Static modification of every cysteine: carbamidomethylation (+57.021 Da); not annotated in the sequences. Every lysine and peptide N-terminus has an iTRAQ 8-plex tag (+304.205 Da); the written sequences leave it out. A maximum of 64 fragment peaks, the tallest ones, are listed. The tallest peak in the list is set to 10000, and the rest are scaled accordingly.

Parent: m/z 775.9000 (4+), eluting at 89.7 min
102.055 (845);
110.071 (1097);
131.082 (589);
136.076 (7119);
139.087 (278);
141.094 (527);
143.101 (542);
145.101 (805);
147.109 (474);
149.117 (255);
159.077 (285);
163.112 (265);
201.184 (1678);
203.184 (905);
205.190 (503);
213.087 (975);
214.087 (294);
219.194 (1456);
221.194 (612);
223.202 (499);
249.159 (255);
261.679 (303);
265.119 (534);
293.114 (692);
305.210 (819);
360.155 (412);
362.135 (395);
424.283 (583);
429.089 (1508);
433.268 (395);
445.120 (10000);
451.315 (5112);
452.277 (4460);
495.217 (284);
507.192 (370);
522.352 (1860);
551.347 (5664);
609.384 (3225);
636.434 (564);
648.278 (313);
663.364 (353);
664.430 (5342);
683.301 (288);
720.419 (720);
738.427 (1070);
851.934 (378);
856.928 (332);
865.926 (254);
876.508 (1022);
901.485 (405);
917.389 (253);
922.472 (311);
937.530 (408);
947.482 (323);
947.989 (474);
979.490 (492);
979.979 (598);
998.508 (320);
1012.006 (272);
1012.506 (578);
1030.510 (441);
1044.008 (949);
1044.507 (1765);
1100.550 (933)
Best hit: FVIPDFM[Oxidation]SFTSHIDELYESAK
ID confidence: almost certain, 99%
Runners-up: n/a
Mods: oxidation on M7; Formula: C129[13C]14H214N30[15N]2O42S; Calculated monoisotopic mass: 3099.5724 Da; Precursor error: -0.5 ppm; Intensity explained: 66%; From protein: Glutaminase kidney isoform, mitochondrial (Gls, P13264); Residues: 224-244; Neutral mass: 3099.571 Da; Order taken from the database: P4-D5, F6-S8, F9-D14
Matched peaks:
451.32: y1
522.35: y2
261.68: y2++
609.38: y3
738.43: y4
901.49: y5
922.47: y13++
452.28: b1
551.35: b2
664.43: b3
876.51: b5
979.49: b14++
1044.01: b15++
1100.55: b16++
720.42: y4-H2O
1030.51: y15-H2O++
424.28: a1
636.43: a3
131.08: int(SA-CO)
159.08: int(SA)
213.09: int(PD)
265.12: int(YE-CO)
293.11: int(YE)
360.16: int(PDF)
495.22: int(HIDE)
507.19: int(PDFM[Oxidation])
102.06: imm E
110.07: imm H
136.08: imm Y
305.21: whole tag
214.09: int(PD) M+1
979.98: b14++ M+1
1044.51: b15++ M+1

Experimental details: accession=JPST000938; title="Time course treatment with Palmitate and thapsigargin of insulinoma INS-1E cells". Source organism: Rattus rattus. Sample conditions: material: INS-1E insulinoma cells; strain: INS-1E. Digestion of the proteins employed trypsin. Mass spectrometer: LTQ Orbitrap Velos. Fragmentation method: HCD.